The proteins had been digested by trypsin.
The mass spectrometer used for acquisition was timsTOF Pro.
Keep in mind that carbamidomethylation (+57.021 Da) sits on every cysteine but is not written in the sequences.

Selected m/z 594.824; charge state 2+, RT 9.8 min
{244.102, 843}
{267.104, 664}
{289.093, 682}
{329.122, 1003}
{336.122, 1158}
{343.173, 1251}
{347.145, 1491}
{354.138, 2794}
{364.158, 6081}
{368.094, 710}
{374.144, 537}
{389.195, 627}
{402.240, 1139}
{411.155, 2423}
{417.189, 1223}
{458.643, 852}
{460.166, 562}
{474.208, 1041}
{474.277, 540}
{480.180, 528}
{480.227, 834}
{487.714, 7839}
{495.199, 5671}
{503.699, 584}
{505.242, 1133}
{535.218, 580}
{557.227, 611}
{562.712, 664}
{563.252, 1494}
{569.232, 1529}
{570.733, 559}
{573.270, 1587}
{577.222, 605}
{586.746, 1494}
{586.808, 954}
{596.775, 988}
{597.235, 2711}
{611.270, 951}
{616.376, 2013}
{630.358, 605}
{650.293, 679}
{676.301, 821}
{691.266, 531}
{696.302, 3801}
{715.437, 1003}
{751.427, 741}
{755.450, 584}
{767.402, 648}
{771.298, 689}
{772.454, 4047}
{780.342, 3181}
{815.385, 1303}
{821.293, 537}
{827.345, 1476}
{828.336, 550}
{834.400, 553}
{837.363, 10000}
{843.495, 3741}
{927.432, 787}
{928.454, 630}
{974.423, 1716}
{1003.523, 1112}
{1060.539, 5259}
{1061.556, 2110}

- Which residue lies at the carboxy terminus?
  Arginine [R].

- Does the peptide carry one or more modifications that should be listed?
  No, nothing to report.

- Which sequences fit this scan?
  KGCAGVITLNR
How sure: 99%
Alternatives: none

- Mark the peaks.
  m/z 1060.539: y(10)
m/z 772.454: y(7)
m/z 843.495: y(8)
m/z 616.376: y(5)
m/z 573.270: b(6)
m/z 417.189: b(4)
m/z 402.240: y(3)
m/z 1003.523: y(9)
m/z 474.208: b(5)
m/z 329.122: b(3)-NH3
m/z 715.437: y(6)
m/z 289.093: internal GCA
m/z 389.195: a(4)

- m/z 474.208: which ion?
  What appears at m/z 474.208 is b(5), namely the first 5 residues (KGCAG), charge 1+.

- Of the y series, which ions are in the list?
  y3, y5, y6, y7, y8, y9 and y10.